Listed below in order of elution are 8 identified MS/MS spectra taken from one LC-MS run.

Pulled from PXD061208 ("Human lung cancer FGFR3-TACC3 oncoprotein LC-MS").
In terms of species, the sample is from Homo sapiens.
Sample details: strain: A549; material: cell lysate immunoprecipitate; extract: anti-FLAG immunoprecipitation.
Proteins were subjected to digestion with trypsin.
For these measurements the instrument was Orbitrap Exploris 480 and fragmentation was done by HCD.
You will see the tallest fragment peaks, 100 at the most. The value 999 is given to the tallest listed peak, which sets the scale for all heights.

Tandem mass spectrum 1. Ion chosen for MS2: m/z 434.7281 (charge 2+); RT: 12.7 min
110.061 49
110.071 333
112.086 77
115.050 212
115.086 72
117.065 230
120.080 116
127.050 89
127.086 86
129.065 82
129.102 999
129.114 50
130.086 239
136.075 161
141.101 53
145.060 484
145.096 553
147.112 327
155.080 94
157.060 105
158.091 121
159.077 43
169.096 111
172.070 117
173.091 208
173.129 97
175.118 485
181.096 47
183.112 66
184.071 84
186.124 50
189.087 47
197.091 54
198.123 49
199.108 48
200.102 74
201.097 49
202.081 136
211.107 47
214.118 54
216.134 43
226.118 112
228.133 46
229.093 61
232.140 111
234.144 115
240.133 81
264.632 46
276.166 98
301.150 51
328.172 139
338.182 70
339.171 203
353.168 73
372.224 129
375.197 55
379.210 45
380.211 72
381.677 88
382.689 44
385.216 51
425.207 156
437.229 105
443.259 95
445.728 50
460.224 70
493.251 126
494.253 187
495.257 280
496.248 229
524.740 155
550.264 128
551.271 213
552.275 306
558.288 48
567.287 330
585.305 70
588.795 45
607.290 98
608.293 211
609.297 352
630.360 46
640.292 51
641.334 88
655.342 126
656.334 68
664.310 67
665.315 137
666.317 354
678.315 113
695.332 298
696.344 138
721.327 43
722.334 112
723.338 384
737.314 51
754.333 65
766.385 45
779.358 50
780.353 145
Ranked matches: {"VNPDAPQK": "90%"}
Modifications: none
Chemical formula: C37H61N11O13
Calculated mass: 867.4450 Da
Order not shown by the fragments: V1-N2, P6-Q7
Labelled peaks:
mz,ion
129.102,y1-H2O
130.086,y1-NH3
147.112,y1
186.124,a2
197.091,b2-NH3
214.118,b2
328.172,y6 2+
372.224,y3
443.259,y4
558.288,y5
655.342,y6
722.334,b7

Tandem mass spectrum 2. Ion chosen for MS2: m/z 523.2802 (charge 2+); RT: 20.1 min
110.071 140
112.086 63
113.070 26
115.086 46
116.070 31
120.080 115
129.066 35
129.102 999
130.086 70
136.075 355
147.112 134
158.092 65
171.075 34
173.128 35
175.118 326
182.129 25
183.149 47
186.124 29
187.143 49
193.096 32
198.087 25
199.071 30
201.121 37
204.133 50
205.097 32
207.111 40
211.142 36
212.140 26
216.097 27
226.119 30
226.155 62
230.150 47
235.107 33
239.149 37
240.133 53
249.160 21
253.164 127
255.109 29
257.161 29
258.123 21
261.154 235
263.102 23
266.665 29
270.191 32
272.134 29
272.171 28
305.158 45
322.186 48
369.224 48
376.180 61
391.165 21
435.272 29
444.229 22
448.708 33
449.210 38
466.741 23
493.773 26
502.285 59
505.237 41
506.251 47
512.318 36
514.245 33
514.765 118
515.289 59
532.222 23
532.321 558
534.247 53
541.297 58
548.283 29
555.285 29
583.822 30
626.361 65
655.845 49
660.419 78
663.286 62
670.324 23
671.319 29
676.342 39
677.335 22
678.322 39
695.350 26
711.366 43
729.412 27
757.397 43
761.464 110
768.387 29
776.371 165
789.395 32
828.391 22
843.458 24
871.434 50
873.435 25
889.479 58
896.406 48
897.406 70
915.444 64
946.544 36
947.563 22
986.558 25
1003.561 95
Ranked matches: {"IRIENMNR": "99%"}
Modifications: none
Chemical formula: C42H76N16O13S
Calculated mass: 1044.5498 Da
Order not shown by the fragments: none
Labelled peaks:
mz,ion
112.086,immonium R-NH3
158.092,y1-NH3
175.118,y1
253.164,b2-NH3
270.191,b2
272.134,y2-NH3
466.741,y7 2+
512.318,b4
514.765,precursor-NH3 2+
534.247,y4
626.361,b5
663.286,y5
757.397,b6
776.371,y6
871.434,b7
915.444,y7-NH3

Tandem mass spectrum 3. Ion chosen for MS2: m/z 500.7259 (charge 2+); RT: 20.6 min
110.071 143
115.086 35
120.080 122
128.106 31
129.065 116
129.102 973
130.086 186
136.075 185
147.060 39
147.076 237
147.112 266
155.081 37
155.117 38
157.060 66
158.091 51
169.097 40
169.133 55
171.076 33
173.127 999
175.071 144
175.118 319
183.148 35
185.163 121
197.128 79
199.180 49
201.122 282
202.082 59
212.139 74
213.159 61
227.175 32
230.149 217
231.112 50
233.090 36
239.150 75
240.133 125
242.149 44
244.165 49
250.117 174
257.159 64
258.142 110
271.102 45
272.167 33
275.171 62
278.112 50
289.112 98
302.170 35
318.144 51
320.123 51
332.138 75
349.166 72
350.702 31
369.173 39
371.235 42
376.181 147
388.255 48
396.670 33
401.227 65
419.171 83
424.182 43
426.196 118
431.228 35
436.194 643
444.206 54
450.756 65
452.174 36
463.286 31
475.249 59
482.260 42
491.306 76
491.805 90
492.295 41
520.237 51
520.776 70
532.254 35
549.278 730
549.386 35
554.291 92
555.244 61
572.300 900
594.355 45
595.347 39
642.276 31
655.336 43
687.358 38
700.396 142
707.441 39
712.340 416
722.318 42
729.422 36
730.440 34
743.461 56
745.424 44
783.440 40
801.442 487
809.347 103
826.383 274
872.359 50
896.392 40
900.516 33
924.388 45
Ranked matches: {"SSNYLSC[+71.0371]R": "90%"}
Labelled peaks:
mz,ion
136.075,immonium Y
147.076,a2
157.060,b2-H2O
158.091,y1-NH3
175.071,b2
175.118,y1
271.102,b3-H2O
289.112,b3
332.138,y2-NH3
349.166,y2
419.171,y3-NH3
424.182,a4
436.194,y3
452.174,b4
532.254,y4-NH3
549.278,y4
712.340,y5
826.383,y6
896.392,y7-NH3

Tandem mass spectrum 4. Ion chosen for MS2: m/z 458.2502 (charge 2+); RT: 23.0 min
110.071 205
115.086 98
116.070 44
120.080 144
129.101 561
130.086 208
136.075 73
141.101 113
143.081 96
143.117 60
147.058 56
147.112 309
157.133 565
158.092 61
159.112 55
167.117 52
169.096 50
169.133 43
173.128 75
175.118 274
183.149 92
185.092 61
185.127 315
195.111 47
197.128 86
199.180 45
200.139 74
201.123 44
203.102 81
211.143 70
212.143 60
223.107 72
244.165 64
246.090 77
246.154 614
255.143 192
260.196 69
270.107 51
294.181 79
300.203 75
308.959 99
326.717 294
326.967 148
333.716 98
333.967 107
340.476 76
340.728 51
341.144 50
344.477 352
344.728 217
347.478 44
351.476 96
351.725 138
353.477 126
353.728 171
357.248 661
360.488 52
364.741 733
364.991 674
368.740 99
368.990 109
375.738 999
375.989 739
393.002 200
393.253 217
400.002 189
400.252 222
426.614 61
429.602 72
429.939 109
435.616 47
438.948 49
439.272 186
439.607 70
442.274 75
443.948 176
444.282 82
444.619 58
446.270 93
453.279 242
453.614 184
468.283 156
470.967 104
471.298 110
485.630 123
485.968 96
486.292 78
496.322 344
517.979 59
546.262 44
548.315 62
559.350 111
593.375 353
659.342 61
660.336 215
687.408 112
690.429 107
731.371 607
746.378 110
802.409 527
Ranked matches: {"LAAC[+71.0371]EPLK": "90%"}
Labelled peaks:
mz,ion
129.101,y1-H2O
130.086,y1-NH3
147.112,y1
157.133,a2
167.117,b2-H2O
185.127,b2
260.196,y2
357.248,y3
468.283,y4-H2O
486.292,y4
660.336,y5
731.371,y6
802.409,y7

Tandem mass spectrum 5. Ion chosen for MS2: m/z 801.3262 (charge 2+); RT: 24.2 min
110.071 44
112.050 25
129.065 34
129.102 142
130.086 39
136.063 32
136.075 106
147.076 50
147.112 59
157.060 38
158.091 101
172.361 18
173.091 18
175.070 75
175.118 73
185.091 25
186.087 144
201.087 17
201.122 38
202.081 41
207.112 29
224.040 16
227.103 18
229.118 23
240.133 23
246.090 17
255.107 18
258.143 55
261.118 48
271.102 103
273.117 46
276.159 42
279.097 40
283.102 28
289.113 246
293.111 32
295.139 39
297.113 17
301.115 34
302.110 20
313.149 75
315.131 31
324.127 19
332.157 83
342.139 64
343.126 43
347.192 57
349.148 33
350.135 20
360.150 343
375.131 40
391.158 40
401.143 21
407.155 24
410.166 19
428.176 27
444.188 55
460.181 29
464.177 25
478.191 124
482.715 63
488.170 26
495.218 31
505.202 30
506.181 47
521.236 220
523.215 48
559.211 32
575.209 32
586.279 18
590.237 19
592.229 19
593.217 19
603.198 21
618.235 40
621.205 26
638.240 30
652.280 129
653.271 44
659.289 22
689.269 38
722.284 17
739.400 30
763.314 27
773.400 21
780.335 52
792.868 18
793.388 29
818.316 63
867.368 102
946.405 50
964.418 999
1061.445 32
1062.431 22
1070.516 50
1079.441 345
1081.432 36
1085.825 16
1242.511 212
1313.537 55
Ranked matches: {"SSNAYDPSQMC[+71.0371]AEK": "90%"}
Labelled peaks:
mz,ion
129.102,y1-H2O
130.086,y1-NH3
136.075,immonium Y
147.076,a2
147.112,y1
157.060,b2-H2O
158.091,int NA-CO
173.091,int AE-CO
175.070,b2
185.091,int PS
186.087,int NA
201.087,int AE
202.081,int SN
246.090,int C[+71.0371]A
255.107,int SNA-H2O
258.143,y2-H2O
261.118,a3
271.102,b3-H2O
273.117,int SNA
276.159,y2
279.097,int YD
289.113,b3
295.139,int PSQ-H2O
313.149,int PSQ
332.157,a4
342.139,b4-H2O
343.126,b4-NH3
347.192,y3
349.148,int NAY
350.135,int AYD
360.150,b4
375.131,int C[+71.0371]AE
428.176,int DPSQ
444.188,int PSQM
464.177,int NAYD
482.715,y8 2+
495.218,a5
505.202,b5-H2O
506.181,b5-NH3
521.236,y4
523.215,b5
618.235,int PSQMC[+71.0371]
621.205,b6-NH3
638.240,b6
652.280,y5
689.269,int PSQMC[+71.0371]A
763.314,y6-NH3
780.335,y6
867.368,y7
946.405,y8-H2O
964.418,y8
1061.445,y9-H2O
1062.431,y9-NH3
1079.441,y9
1081.432,b10
1242.511,y10
1313.537,y11

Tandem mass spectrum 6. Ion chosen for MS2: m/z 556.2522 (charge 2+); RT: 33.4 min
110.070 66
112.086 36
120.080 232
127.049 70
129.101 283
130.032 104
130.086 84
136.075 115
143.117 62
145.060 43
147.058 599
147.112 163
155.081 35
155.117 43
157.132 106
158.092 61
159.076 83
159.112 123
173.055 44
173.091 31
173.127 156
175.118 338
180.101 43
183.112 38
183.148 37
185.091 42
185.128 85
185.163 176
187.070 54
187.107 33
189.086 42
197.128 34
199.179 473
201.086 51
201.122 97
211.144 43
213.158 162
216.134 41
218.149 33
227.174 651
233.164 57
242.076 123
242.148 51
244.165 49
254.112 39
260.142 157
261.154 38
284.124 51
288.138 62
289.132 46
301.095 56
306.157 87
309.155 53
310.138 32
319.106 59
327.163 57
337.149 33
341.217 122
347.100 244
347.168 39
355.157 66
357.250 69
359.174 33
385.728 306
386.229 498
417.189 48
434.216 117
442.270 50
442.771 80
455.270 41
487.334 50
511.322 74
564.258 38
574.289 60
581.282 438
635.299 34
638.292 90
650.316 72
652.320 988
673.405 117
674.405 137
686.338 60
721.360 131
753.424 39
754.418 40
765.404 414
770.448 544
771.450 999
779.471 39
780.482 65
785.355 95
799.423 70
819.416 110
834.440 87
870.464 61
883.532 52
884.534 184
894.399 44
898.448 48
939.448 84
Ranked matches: {"GDC[+71.0371]LAFQMR": "90%"}
Labelled peaks:
mz,ion
112.086,immonium R-NH3
120.080,immonium F
145.060,a2
158.092,y1-NH3
173.055,b2
175.118,y1
289.132,y2-NH3
306.157,y2
319.106,a3
347.100,b3
347.168,int AFQ
359.174,int C[+71.0371]LA
417.189,y3-NH3
434.216,y3
564.258,y4-NH3
581.282,y4
635.299,y5-NH3
652.320,y5
765.404,y6
939.448,y7

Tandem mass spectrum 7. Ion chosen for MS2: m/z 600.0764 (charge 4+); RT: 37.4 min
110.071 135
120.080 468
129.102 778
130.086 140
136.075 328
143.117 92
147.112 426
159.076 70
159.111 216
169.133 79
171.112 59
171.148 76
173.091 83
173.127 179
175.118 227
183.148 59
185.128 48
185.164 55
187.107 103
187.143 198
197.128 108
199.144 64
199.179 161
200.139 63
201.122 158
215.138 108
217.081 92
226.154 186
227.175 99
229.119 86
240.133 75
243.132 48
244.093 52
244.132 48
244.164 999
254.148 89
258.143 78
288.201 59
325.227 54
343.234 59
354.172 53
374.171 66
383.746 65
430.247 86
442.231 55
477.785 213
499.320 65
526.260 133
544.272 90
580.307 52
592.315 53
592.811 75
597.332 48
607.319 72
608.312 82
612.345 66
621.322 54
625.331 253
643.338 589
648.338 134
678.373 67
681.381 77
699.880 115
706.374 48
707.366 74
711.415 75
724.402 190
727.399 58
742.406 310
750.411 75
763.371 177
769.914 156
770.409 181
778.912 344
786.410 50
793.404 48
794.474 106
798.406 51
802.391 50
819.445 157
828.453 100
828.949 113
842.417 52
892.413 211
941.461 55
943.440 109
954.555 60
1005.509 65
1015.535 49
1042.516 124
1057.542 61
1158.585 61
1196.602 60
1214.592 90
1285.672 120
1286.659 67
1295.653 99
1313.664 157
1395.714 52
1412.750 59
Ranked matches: {"ENKTAVVVGTITDDVRVQEVPK": "99%"}
Modifications: none
Chemical formula: C103H177N29O36
Calculated mass: 2396.2911 Da
Order not shown by the fragments: E1-N2, K3-A5, V15-E19
Labelled peaks:
mz,ion
129.102,y1-H2O
130.086,y1-NH3
147.112,y1
226.154,y2-H2O
240.133,int VGT-H2O
244.093,b2
244.164,y2
258.143,int VGT
343.234,y3
354.172,b3-H2O
477.785,y8 2+
526.260,b5-H2O
544.272,b5
592.811,y10 2+
625.331,b6-H2O
643.338,b6
681.381,y6-H2O
699.880,y12 2+
724.402,b7-H2O
742.406,b7
750.411,y13 2+
769.914,y14-H2O 2+
770.409,y14-NH3 2+
778.912,y14 2+
819.445,y15-H2O 2+
828.453,y15 2+
828.949,y15 2+ isotope
954.555,y8
1285.672,y11

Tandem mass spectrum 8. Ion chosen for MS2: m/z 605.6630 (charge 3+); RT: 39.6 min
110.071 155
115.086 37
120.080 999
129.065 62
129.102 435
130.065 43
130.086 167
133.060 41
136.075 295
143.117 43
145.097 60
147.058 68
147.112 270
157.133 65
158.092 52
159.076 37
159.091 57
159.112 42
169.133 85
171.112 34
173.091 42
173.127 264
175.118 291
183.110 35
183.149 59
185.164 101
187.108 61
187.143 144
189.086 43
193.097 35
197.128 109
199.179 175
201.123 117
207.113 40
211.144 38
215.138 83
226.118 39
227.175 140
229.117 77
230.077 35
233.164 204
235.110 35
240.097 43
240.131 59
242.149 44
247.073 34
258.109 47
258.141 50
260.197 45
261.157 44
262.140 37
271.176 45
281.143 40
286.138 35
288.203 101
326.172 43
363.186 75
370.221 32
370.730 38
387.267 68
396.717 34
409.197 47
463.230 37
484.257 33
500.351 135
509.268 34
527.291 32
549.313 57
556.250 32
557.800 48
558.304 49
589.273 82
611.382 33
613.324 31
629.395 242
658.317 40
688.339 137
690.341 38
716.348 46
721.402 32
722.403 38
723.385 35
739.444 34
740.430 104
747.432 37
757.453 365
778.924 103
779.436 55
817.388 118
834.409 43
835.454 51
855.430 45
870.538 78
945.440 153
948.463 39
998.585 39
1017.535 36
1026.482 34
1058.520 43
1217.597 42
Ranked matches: {"KGTQC[+71.0371]VEQIQELVLR": "90%"}
Labelled peaks:
mz,ion
158.092,y1-NH3
175.118,y1
271.176,y2-NH3
286.138,b5-H2O 2+
288.203,y2
370.221,y6-H2O 2+
387.267,y3
409.197,b7 2+
500.351,y4
589.273,b5
611.382,y5-H2O
629.395,y5
658.317,b11 2+
688.339,b6
739.444,y6-H2O
740.430,y6-NH3
757.453,y6
817.388,b7
870.538,y7
945.440,b8
998.585,y8
1058.520,b9